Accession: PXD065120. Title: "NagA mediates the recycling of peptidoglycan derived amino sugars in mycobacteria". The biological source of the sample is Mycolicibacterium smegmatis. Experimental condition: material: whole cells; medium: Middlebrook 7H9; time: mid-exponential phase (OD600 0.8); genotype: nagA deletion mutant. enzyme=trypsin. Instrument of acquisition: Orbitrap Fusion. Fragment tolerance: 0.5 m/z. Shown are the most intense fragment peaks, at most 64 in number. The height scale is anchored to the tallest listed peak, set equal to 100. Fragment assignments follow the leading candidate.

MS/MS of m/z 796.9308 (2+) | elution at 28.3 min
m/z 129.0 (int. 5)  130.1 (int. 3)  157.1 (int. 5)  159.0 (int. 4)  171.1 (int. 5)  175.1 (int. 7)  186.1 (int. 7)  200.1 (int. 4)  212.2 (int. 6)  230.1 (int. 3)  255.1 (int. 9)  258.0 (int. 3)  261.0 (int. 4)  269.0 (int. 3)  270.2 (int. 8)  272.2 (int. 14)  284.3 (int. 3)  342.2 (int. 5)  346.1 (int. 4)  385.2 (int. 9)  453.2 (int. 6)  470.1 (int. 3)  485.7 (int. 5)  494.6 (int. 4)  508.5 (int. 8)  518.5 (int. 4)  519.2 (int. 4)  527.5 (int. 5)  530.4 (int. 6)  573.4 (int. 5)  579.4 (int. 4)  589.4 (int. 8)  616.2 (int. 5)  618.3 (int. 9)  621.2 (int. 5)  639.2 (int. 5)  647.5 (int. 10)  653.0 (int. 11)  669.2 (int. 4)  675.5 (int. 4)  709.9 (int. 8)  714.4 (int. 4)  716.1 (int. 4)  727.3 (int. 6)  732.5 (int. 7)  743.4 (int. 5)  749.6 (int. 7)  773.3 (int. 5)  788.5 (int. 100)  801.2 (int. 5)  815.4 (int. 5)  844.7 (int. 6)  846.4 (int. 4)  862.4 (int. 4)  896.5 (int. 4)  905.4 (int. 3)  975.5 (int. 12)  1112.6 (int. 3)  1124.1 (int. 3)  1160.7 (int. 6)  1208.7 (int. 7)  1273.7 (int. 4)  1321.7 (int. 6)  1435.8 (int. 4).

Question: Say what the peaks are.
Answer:
* 175.1 = y_1+ +R
* 272.2 = y_2+ +P
* 385.2 = y_3+ +L
* 749.6 = y_6+ +YSN
* 975.5 = y_8+ +PE
* 1160.7 = y_10+ +GK
* 1273.7 = y_11+ +I
* 618.3 = b_5+
* 1208.7 = b_10+
* 1321.7 = b_11+ +L
* 157.1 = y_1-H2O+
* 255.1 = y_2-NH3+
* 732.5 = y_6-NH3+
* 709.9 = b_12++ or y_12-H2O++

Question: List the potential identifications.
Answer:
#1 RYIGKPEYSNLPR: 99%

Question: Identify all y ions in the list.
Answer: y1, y2, y3, y6, y8, y10 and y11.

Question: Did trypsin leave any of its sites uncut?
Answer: The chain stayed uncut after R1, which makes 1.

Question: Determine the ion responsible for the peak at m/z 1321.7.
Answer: m/z: 1321.7 | Ion: b_11+ | Description: the first 11 residues (RYIGKPEYSNL), charge 1+